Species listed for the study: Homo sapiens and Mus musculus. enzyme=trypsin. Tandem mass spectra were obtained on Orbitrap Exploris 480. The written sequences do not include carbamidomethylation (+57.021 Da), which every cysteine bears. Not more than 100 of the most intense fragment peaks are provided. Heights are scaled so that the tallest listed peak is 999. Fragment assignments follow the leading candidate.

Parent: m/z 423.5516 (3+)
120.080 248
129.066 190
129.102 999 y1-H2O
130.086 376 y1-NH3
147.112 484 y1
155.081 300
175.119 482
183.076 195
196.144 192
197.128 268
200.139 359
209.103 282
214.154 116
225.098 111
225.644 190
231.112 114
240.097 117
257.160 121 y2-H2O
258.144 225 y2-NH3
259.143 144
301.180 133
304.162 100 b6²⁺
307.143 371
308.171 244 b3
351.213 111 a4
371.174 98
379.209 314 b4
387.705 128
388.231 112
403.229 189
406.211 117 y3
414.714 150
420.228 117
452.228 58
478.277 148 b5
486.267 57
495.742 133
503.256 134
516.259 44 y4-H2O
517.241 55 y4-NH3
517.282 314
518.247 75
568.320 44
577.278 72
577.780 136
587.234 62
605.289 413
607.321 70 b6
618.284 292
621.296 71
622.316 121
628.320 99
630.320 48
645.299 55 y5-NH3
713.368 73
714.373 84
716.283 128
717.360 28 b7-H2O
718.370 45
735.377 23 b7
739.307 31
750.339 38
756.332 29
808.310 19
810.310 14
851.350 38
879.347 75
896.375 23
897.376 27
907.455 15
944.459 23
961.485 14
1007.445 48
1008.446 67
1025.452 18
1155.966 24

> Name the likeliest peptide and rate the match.
- VAHAVEQQMQK, 99%

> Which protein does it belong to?
Calcium homeostasis endoplasmic reticulum protein (CHERP, Q8IWX8, Homo sapiens), residues 135 to 145 (shared; other genes: 1).

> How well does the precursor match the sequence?
The error is -1.1 ppm relative to the theoretical m/z of 423.5520.

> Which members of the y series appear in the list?
y1 and y3.

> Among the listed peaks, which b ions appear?
b3, b4, b5, b6 and b7.